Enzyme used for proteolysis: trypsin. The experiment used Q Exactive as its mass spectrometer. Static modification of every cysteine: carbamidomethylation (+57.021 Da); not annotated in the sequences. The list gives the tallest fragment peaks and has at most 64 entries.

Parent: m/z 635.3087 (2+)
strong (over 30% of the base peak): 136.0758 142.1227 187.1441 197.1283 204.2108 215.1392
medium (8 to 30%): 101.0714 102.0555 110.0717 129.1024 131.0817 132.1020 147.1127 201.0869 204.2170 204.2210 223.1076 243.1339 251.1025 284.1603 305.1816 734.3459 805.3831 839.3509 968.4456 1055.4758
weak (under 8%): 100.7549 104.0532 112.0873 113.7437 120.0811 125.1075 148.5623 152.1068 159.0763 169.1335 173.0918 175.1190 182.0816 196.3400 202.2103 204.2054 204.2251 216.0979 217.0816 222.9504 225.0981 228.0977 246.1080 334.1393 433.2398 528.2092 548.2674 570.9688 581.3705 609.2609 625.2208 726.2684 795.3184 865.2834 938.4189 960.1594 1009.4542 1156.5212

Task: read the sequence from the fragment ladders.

The 2+ precursor at m/z 635.3087 corresponds to a neutral mass of 1268.603 Da.

y fragments, read from the C-terminus, starting with one water and one proton (19.018):
y1 147.1127: +128.0949 = K
y3 305.1816: +158.0689 = perhaps A + S, or G + T (order unknown)
y4 433.2398: +128.0582 = Q
y5 548.2674: +115.0276 = D
y6 734.3459: +186.0785 = W
y7 805.3831: +71.0372 = A
y8 968.4456: +163.0625 = Y
y9 1055.4758: +87.0302 = S
y10 1156.5212: +101.0454 = T
The gap from the last y ion to the whole peptide (MH+) is 113.09, which corresponds to L/I

What the steps support is LTSYAWDQ<158.0689>K; they leave the rest open. I and L are not distinguished.

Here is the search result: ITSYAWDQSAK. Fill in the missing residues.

158.0689: SA, 158.069 by calculation
Its calculated mass is 1268.604 Da, and the precursor gives 1268.603.

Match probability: 99%
Labelled peaks:
* 101.0714 = imm. Q
* 129.1024 = y1-H2O
* 131.0817 = internal SA-CO
* 136.0758 = imm. Y
* 147.1127 = y1
* 159.0763 = internal SA
* 187.1441 = a2
* 197.1283 = b2-H2O
* 215.1392 = b2
* 216.0979 = internal QS
* 223.1076 = internal SY-CO
* 251.1025 = internal SY
* 284.1603 = b3-H2O
* 305.1816 = y3
* 433.2398 = y4
* 548.2674 = y5
* 734.3459 = y6
* 805.3831 = y7
* 968.4456 = y8
* 1055.4758 = y9
* 1156.5212 = y10